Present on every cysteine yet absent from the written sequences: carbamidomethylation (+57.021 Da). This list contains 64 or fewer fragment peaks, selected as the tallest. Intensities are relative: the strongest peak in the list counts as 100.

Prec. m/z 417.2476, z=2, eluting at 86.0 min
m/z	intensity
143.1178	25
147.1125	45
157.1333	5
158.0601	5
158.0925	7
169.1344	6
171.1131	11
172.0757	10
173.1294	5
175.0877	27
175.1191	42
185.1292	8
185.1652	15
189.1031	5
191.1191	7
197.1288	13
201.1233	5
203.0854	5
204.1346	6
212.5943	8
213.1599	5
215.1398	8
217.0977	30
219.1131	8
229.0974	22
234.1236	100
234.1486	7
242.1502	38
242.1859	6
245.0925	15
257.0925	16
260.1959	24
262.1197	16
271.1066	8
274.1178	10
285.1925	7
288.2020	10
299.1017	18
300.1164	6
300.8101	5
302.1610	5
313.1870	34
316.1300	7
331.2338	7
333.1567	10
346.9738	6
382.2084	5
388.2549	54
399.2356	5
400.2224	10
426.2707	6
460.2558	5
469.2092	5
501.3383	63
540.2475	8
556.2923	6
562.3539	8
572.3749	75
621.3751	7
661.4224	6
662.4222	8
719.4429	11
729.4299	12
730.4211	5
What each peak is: 143.1178 is int LG-28 | 147.1125 is y1 | 157.1333 is int AL-28 | 171.1131 is int LG | 185.1292 is int AL | 191.1191 is int FA-28 | 219.1131 is int FA | 234.1236 is a2 | 242.1502 is int ALG | 242.1859 is y2-18 | 245.0925 is b2-17 | 260.1959 is y2 | 262.1197 is b2 | 313.1870 is int ALGA | 316.1300 is b3-17 | 331.2338 is y3 | 333.1567 is b3 | 388.2549 is y4 | 501.3383 is y5 | 556.2923 is b6-18 | 572.3749 is y6 | 719.4429 is y7
Assignment: NFALGALK, 99%
Formula: C39H64N10O10; Theoretical neutral mass: 832.4807 Da; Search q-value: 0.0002; From protein: unspecific monooxygenase (Cyp2t1, E9PSZ7); Protein positions: 140-147; Observed mass: 832.481 Da; Order not fixed by the main ion series: none

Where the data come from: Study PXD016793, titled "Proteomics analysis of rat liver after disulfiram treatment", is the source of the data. Source organism: Rattus norvegicus. Experimental condition: strain: Sprague-Dawley; material: liver; treatment: none (standard diet alone); dose: 0 mg/kg body weight; medium: standard diet; time: 12 weeks. The peptides come from proteins digested with trypsin. The instrument was Q Exactive, and the fragmentation method was HCD.